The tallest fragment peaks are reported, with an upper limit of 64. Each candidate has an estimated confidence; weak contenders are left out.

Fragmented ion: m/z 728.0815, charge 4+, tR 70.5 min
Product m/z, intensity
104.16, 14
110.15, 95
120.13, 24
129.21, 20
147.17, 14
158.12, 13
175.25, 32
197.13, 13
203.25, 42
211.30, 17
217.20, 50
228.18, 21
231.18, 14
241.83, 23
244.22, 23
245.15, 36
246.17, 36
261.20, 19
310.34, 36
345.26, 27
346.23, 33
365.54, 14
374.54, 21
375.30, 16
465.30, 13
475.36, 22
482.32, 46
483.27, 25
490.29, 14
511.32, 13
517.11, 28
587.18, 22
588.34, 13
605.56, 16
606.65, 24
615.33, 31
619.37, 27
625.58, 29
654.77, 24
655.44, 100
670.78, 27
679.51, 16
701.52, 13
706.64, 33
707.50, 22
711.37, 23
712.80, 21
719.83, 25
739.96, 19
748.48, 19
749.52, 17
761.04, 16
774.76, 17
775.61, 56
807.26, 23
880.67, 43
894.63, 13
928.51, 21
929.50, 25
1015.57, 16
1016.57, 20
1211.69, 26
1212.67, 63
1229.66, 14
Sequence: MVDFHGWM(ox)MPLHYGSQLDEHHAVR
Estimated confidence: toss-up
Also possible: MVDFHGWM(ox)MPLHYGSQIDEHHAVR [long shot]; MVDFHGWMM(ox)PLHYGSQIDEHHAVR [long shot]
Marked peaks for the first candidate: 104.16 -> M immonium; 110.15 -> H immonium; 120.13 -> F immonium; 158.12 -> y1-NH3; 175.25 -> y1; 203.25 -> a2; 231.18 -> b2; 241.83 -> y4²⁺; 310.34 -> y5²⁺; 345.26 -> y3; 346.23 -> b3; 482.32 -> y4; 517.11 -> y13³⁺; 619.37 -> y5; 706.64 -> y12²⁺; 748.48 -> y6; 761.04 -> y19³⁺; 774.76 -> y13²⁺; 894.63 -> b15-H2O²⁺

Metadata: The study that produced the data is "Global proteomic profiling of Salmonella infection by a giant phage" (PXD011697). Sample conditions: organism: Salmonella enterica serovar Typhimurium; material: cells; medium: M9CA medium with glucose. Peptides were produced with trypsin as the protease. These spectra were measured on Orbitrap Fusion Lumos. Low-resolution MS/MS; allow 0.5 m/z on fragment masses.